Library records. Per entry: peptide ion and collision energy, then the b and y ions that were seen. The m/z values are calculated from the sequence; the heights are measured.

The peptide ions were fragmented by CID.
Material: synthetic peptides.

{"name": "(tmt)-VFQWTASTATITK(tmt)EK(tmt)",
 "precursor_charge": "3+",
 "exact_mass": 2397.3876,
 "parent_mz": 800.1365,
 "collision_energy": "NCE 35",
 "MZ": [329.2386, 376.2757, 431.7917, 476.3070, 482.3156, 505.3183, 538.8576, 589.3815, 604.3656, 624.9000, 675.4238, 718.9399, 754.4584, 790.4449, 804.9822, 862.5762, 891.4926, 898.0219, 947.5456, 962.5297, 963.6239, 1012.0668, 1035.5854, 1049.5618, 1076.7080, 1150.6094, 1177.7556, 1221.6465, 1248.7927, 1322.6942, 1349.8405, 1435.7783, 1436.8724, 1608.9573],
 "height": [31, 58, 6, 19, 19, 33, 22, 28, 56, 19, 17, 44, 33, 100, 8, 33, 19, 89, 53, 64, 72, 64, 69, 14, 22, 8, 33, 8, 17, 8, 8, 3, 8, 3],
 "ion": ["b1", "y1", "y3++", "b2", "y4++", "y2", "y5++", "y6++", "b3", "y7++", "y8++", "y9++", "y10++", "b4", "y11++", "y3", "b5", "y12++", "b13++", "b6", "y4", "b14++", "y14++", "b7", "y5", "b8", "y6", "b9", "y7", "b10", "y8", "b11", "y9", "y11"]}

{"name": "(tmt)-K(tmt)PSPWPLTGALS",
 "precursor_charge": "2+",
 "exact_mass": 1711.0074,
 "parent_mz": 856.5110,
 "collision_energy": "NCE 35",
 "MZ": [576.3525, 587.4281, 632.8945, 658.3770, 683.4184, 684.4809, 711.9291, 747.4477, 771.5129, 803.9897, 941.5091, 1054.6450, 1125.5939, 1264.7819],
 "height": [3, 19, 15, 8, 15, 7, 33, 100, 5, 38, 2, 28, 8, 4],
 "ion": ["b6++", "b1", "b7++", "y7", "b8++", "b2", "b9++", "b10++", "b3", "b11++", "y9", "b5", "y11", "b7"]}

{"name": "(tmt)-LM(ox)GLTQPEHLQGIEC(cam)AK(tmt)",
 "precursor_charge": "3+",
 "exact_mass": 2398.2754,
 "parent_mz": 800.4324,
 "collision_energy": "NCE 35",
 "MZ": [343.2543, 376.2757, 447.3128, 490.2897, 517.7787, 547.3112, 607.3435, 626.8315, 642.8502, 660.3952, 683.3735, 736.3861, 747.4028, 755.8979, 761.4429, 775.9136, 819.9272, 832.4556, 849.4702, 889.5015, 896.9769, 906.4916, 926.9930, 955.5038, 976.9922, 1012.5107, 1029.0215, 1034.5502, 1115.5968, 1147.6343],
 "height": [3, 13, 10, 3, 6, 3, 23, 55, 13, 10, 45, 65, 100, 42, 13, 23, 3, 26, 13, 26, 39, 35, 3, 3, 16, 3, 6, 29, 16, 19],
 "ion": ["b1", "y1", "y2", "b2", "y7++", "b3", "y3", "b9++", "y9++", "b4", "b10++", "y4", "b11++", "y11++", "b5", "b12++", "y12++", "b13++", "y5", "b6", "b14++", "y6", "y14++", "y15++", "b15++", "b16++", "y16++", "y7", "b8", "y8"]}

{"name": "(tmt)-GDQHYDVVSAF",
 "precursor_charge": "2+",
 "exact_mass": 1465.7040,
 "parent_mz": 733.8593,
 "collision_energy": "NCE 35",
 "MZ": [402.2186, 415.7034, 423.2238, 473.2168, 522.2922, 522.7510, 530.2772, 572.2852, 615.8013, 637.3192, 651.3198, 667.3361, 830.3994, 945.4264, 1044.4948, 1065.5000, 1143.5632],
 "height": [9, 7, 2, 48, 1, 100, 2, 85, 30, 2, 17, 8, 6, 6, 10, 1, 7],
 "ion": ["b2", "b5++", "y4", "b6++", "y5", "b7++", "b3", "b8++", "b9++", "y6", "b10++", "b4", "b5", "b6", "b7", "y9", "b8"]}